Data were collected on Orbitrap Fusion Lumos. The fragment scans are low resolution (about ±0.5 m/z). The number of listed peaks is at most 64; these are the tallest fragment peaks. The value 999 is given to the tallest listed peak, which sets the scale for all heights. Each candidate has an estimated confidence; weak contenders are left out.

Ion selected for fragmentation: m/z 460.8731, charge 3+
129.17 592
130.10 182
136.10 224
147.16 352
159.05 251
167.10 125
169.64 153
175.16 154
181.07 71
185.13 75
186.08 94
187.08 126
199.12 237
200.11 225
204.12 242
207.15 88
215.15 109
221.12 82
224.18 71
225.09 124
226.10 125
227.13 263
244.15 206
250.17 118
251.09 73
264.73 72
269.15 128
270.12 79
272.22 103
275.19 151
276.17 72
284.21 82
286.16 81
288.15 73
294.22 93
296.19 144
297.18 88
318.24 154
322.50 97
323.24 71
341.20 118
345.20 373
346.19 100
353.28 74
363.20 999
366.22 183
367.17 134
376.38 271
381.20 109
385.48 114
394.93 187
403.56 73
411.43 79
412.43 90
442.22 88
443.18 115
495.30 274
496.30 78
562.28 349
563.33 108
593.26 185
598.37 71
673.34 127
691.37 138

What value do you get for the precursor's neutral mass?
1379.597 Da, where the mass equals 3 times (m/z − 1.00728).

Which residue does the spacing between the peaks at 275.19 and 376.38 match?
The interval measures 101.19 and matches threonine (T), residue mass 101.05.

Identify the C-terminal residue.
It is lysine (K).

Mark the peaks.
{"y1 +K": 147.16, "y2 +G": 204.12, "y3 +A": 275.19, "y4 +T": 376.38, "y6 +GE": 562.28, "y7 +E": 691.37, "y8++ +P": 394.93, "b5": 593.26, "y1-H2O": 129.17, "b3-H3PO4": 269.15, "b4-H3PO4": 366.22, "b5-H3PO4": 495.30, "b5-H3PO4 iso1": 496.30, "y6 iso1": 563.33}

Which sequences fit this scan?
KAS[Phospho]PEPEGETAGK [very high]

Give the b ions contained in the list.
b5.